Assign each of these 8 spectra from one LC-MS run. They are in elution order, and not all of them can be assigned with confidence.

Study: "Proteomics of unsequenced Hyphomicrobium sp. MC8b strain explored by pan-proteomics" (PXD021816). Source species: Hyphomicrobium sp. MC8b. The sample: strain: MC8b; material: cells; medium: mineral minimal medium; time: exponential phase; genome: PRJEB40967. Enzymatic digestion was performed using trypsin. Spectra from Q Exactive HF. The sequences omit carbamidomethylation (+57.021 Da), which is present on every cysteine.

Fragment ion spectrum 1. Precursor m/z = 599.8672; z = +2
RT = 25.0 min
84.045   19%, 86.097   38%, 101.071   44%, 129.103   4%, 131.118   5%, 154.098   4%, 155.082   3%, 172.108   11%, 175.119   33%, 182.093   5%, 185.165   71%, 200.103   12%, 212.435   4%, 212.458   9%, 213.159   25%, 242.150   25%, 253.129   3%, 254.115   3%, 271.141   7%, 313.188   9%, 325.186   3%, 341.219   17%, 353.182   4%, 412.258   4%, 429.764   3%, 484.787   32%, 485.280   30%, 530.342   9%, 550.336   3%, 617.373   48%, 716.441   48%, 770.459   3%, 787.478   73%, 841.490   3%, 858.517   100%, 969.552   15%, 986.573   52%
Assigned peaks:
858.52 → y8
787.48 → y7
185.17 → a2
986.57 → y9
716.44 → y6
101.07 → immonium Q
86.10 → immonium L/I
175.12 → y1
484.79 → y9-18^2+
485.28 → y9-17^2+
242.15 → LQ internal
213.16 → b2
84.05 → immonium Q-17
341.22 → b3
969.55 → y9-17
200.10 → QA internal
172.11 → QA-28 internal
313.19 → LQA internal
271.14 → QAA internal
412.26 → b4
550.34 → y10^2+
429.76 → y8^2+
841.49 → y8-17
770.46 → y7-17
Ranked matches:
  VLQAAATNIK[Methyl]R 0.40

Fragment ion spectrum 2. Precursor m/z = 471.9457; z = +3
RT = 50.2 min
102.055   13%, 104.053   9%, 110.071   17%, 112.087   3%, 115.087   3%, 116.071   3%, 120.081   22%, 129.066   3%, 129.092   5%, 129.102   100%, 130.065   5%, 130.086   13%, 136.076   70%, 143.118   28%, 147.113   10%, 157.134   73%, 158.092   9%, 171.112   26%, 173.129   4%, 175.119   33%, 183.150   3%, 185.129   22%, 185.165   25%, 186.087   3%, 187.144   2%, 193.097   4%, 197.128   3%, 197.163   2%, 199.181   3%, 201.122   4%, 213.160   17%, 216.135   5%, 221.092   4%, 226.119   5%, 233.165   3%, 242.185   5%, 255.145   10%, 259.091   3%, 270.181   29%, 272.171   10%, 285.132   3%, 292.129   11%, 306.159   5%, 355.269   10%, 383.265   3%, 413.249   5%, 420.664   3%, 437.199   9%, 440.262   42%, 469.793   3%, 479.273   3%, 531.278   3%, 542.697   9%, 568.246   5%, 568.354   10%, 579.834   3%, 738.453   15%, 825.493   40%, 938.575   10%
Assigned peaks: no ion series assigned
Ranked matches: no reliable match

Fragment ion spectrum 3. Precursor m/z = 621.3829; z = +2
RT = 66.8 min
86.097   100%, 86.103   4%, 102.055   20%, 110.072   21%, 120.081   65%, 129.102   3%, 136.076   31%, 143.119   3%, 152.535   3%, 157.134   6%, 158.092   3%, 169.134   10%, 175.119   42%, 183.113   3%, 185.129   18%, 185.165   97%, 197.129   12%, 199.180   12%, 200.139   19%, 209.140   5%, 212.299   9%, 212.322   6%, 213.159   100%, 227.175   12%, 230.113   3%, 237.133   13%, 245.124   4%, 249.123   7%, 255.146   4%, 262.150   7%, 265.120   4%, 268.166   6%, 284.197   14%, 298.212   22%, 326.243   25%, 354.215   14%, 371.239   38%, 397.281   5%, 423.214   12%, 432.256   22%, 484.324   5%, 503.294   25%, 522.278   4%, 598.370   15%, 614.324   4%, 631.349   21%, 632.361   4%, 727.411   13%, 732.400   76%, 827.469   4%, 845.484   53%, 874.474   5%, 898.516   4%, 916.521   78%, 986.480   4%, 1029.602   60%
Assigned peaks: no ion series assigned
Ranked matches: no confident match

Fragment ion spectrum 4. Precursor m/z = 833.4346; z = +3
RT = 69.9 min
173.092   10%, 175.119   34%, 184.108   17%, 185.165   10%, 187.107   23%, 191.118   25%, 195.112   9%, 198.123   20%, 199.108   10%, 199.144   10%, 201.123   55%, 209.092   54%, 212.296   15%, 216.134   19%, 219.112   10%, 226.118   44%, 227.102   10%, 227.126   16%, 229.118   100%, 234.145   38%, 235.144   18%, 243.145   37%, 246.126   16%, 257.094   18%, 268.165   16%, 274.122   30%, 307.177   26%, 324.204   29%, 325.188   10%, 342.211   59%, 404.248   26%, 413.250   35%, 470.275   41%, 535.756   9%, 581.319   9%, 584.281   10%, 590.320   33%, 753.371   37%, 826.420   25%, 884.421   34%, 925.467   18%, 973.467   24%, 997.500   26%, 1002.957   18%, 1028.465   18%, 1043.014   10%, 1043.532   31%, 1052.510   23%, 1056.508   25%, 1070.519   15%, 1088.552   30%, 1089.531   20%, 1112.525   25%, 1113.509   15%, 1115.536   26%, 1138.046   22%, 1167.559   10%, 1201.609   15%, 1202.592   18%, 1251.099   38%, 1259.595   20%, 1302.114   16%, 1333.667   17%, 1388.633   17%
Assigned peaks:
342.21 → b3
226.12 → b2-17
470.28 → PPFK internal
234.15 → y2
243.15 → b2
753.37 → y7
413.25 → b4
884.42 → y8
590.32 → y6
324.20 → b3-18
997.50 → y9
404.25 → y4
1112.53 → y10
1259.60 → y11
198.12 → b4-18^2+
216.13 → y2-18
1388.63 → y12
268.17 → VAP internal
1167.56 → b21-17^2+
325.19 → b3-17
1043.01 → y18^2+
Ranked matches:
  NKVAPPFKQVEFDIMYGEGISK as its M+1 isotope 0.99
PTMs: none
Matched intensity: 38%
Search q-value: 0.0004
Protein match: Protein RecA (recA, A0A1I7N369)
Position in protein: 259-280

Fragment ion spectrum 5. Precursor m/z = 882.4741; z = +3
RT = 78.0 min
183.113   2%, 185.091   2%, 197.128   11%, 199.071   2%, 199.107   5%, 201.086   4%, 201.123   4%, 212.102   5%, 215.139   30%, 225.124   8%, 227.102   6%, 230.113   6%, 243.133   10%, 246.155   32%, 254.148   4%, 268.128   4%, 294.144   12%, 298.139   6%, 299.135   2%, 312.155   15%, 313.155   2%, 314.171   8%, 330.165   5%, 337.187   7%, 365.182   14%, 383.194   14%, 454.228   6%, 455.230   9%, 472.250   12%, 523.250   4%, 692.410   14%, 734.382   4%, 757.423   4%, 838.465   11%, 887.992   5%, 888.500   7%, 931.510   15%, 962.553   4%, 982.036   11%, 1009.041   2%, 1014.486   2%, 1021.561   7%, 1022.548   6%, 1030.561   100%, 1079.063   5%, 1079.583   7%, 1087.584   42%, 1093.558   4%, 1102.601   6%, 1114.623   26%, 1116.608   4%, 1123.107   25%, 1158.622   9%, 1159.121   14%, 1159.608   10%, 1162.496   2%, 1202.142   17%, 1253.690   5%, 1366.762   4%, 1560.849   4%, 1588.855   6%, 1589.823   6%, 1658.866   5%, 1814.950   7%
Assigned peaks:
1030.56 → y18^2+
1087.58 → b20^2+
246.16 → y2
215.14 → a2
1114.62 → y10
1123.11 → y20^2+
1202.14 → y22^2+
931.51 → y16^2+
312.16 → b3-18
1159.12 → y21^2+ M+1
383.19 → b4-18
692.41 → y12^2+
472.25 → y4
982.04 → y17^2+
197.13 → PV internal
838.47 → y14^2+
243.13 → b2
1158.62 → y21^2+
225.12 → b2-18
888.50 → y15^2+ M+1
1021.56 → y18-18^2+
230.11 → SAA internal
227.10 → PE internal
298.14 → PEA internal
454.23 → b5-18
887.99 → y15^2+
199.11 → PT internal
330.17 → b3
212.10 → NP internal
1253.69 → y11-17
1079.06 → b20-17^2+
201.12 → LS internal
734.38 → y6
201.09 → EA internal
183.11 → LS-18 internal
Ranked matches:
  ELSAANPTSVYEIRPVALYVPEAR 0.99
PTMs: none
Matched intensity: 77%
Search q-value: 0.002
Protein match: YCII-related domain-containing protein (HYPDE_28038, N0B4Y2)
Position in protein: 95-118

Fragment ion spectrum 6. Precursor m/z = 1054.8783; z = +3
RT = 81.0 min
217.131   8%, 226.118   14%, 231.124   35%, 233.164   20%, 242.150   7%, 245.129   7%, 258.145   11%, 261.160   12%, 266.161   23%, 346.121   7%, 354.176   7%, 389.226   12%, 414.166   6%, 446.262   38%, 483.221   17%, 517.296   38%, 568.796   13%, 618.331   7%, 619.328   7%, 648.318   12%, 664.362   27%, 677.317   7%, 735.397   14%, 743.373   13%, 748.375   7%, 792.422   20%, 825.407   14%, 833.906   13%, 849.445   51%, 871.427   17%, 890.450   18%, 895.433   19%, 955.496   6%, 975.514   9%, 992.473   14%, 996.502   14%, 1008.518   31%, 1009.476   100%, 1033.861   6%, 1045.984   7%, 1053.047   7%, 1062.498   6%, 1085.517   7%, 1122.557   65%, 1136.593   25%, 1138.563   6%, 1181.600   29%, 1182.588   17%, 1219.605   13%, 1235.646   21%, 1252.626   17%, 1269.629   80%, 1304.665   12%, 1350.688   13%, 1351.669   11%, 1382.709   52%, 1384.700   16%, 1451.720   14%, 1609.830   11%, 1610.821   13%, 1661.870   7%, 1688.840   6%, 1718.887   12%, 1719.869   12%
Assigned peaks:
1009.48 → y10
1269.63 → y12
1122.56 → y11
1382.71 → y13
849.45 → y9
446.26 → y4
517.30 → y5
1008.52 → b8
664.36 → y6
1136.59 → b9
266.16 → b2
1235.65 → b10
233.16 → FL-28 internal
792.42 → y8
895.43 → b7
890.45 → b15^2+
483.22 → PQQE internal
825.41 → b14-17^2+
1451.72 → b12
226.12 → PQ internal
735.40 → y7
833.91 → b14^2+
1350.69 → b11
568.80 → b9^2+
743.37 → PQQEFL internal
1610.82 → y15 M+1
261.16 → FL internal
1609.83 → y15
258.15 → y2-18
748.38 → b6
619.33 → b5
242.15 → LQ internal
354.18 → PQQ internal
618.33 → b10^2+
Ranked matches:
  KHPQQEFLQVDTTNILFICGGAFAGLEK as its M+1 isotope 0.99
PTMs: only the fixed ones
Matched intensity: 71%
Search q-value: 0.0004

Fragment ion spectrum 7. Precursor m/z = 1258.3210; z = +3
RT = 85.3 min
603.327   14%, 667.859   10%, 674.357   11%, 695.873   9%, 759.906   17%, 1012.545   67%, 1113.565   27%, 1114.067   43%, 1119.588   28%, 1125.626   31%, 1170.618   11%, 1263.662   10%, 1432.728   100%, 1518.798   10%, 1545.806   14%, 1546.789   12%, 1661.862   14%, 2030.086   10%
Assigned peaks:
1432.73 → y13
1012.55 → b10
1114.07 → b21^2+ M+1
1125.63 → b11
1119.59 → y10
1113.57 → b21^2+
759.91 → b15^2+
1545.81 → y14
603.33 → y5
674.36 → y6
1518.80 → b15
695.87 → b14^2+
Ranked matches:
  AGADRVLTLDLHAGQIQGFFDIPTDNLFAAPVMTR as its M+2 isotope 0.90
PTMs: none
Matched intensity: 84%
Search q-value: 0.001
Protein match: Ribose-phosphate pyrophosphokinase (prs, A0A1I7MYL2)
Position in protein: 135-169

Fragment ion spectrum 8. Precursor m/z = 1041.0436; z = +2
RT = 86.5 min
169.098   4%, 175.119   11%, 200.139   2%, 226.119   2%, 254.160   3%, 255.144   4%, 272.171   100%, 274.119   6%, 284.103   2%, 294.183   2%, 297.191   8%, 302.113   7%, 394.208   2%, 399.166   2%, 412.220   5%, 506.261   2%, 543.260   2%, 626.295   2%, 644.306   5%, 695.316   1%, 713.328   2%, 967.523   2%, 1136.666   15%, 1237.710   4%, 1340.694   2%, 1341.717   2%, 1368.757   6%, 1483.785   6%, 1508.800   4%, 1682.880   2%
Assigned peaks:
272.17 → y2
1136.67 → y10
175.12 → y1
297.19 → PAK internal
302.11 → b2
274.12 → a2
412.22 → PAKD internal
255.14 → y2-17
169.10 → PA internal
254.16 → y2-18
543.26 → PAKDM internal
399.17 → b3
284.10 → b2-18
713.33 → b6
200.14 → AK internal
695.32 → b6-18
Ranked matches:
  DWPAKDMVPLIELIADPR as its M+2 isotope 0.90
PTMs: none
Matched intensity: 81%
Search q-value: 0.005